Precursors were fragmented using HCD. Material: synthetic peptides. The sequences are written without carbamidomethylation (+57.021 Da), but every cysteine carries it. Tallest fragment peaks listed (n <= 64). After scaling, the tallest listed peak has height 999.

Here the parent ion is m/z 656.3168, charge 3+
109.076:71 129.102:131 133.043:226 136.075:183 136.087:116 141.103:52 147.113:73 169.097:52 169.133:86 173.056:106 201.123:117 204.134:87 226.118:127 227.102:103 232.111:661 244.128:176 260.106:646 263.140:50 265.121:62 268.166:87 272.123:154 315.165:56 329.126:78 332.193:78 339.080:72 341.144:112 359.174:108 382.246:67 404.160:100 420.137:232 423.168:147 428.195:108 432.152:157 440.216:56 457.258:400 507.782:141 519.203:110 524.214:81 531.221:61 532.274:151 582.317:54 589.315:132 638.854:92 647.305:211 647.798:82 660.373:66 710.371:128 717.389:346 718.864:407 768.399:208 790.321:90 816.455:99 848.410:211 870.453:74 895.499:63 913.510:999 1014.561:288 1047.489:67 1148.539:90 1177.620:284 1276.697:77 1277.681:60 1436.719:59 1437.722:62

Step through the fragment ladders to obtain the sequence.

For the precursor at m/z 656.3168 in charge state 3+, the neutral mass is 1965.929 Da.

Stepping through the y ions from the C-terminus, beginning from water plus a proton (19.018):
y1 147.113: +128.095 = K
y2 204.134: +57.021 = G
y3 332.193: +128.059 = Q
y5 532.274: +200.081 = a mass that would fit A + E
y6 660.373: +128.099 = K
y7 717.389: +57.016 = G
y8 816.455: +99.066 = V
y9 913.510: +97.055 = P
y10 1014.561: +101.051 = T
y11 1177.620: +163.059 = Y
y12 1276.697: +99.077 = V
y13 1436.719: +160.022 = C(+57.02)
Delta (MH+ - last y): 530.22 = an unread stretch

We read the b series from the N-terminus, starting from a proton (1.007):
b2 173.056: +172.049 = a mass that would fit D + G
b3 272.123: +99.067 = V
b4 432.152: +160.029 = C(+57.02)
b5 531.221: +99.069 = V
b7 790.321: +259.100 = a mass that would fit C(+57.02) + V, or M + Q

From these steps alone: [172.049]VCVCVYTPVGK[200.081]QGK.

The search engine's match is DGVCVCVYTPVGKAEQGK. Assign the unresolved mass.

DG weighs 172.048, for the gap of 172.049.
AE weighs 200.080, for the gap of 200.081.
Total: 1965.929 Da calculated, 1965.929 Da from the precursor.

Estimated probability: 99%
Peaks accounted for:
913.510 y9
232.111 internal VC-CO
260.106 internal VC
718.864 y13++
457.258 y9++
717.389 y7
1014.561 y10
1177.620 y11
420.137 internal CVC
133.043 imm. C(cam)
848.410 y15++
768.399 y14++
136.075 imm. Y
244.128 a3
432.152 b4
272.123 b3
532.274 y5
423.168 internal CVY
507.782 y10++
589.315 y11++
129.102 y1-H2O
519.203 internal VCVC
359.174 internal VCV
173.056 b2
404.160 a4
816.455 y8
638.854 y12++
790.321 b7
204.134 y2
524.214 internal CVYT
332.193 y3
1276.697 y12
147.113 y1
382.246 internal PVGK
660.373 y6
895.499 y9-H2O
265.121 internal YT
1437.722 y13 13C
531.221 b5
1436.719 y13
315.165 y3-NH3
263.140 internal VY